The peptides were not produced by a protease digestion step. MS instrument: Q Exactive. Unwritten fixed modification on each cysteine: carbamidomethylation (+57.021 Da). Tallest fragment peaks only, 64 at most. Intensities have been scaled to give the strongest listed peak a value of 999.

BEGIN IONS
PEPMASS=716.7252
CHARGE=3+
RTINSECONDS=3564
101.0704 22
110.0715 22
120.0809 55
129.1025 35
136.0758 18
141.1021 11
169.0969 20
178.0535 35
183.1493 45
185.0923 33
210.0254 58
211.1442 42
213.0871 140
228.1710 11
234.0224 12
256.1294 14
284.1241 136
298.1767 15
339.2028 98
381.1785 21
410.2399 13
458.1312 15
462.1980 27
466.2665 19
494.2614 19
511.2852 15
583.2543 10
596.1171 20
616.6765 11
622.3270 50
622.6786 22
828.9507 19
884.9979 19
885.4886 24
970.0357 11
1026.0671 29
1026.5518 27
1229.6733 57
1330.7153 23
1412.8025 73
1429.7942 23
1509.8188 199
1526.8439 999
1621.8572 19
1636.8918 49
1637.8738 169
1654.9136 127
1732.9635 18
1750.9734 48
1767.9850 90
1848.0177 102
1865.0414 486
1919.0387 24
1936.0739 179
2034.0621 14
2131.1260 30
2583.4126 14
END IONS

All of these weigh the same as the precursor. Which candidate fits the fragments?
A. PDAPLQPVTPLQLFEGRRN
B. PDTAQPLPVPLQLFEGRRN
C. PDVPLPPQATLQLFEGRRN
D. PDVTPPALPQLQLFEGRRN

Answer A: PDAPLQPVTPLQLFEGRRN.

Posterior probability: 99%
Fragment matches:
1526.8439,y13
1865.0414,y16
1509.8188,y13-NH3
1936.0739,y17
1637.8738,y14-NH3
213.0871,b2
284.1241,b3
1654.9136,y14
1848.0177,y16-NH3
339.2028,PLQ internal
1767.9850,y15
1229.6733,y10
120.0809,immonium F
622.3270,b6
1636.8918,y14-H2O
1750.9734,y15-NH3
183.1493,PL-CO internal
211.1442,PL internal
185.0923,a2
1026.0671,y18++
1919.0387,y17-NH3
1330.7153,y11
1429.7942,y12
101.0704,immonium Q
381.1785,b4
169.0969,AP internal
466.2665,a5
494.2614,b5
298.1767,PVT internal
2034.0621,y18-NH3
256.1294,a3
410.2399,APLQ internal
141.1021,AP-CO internal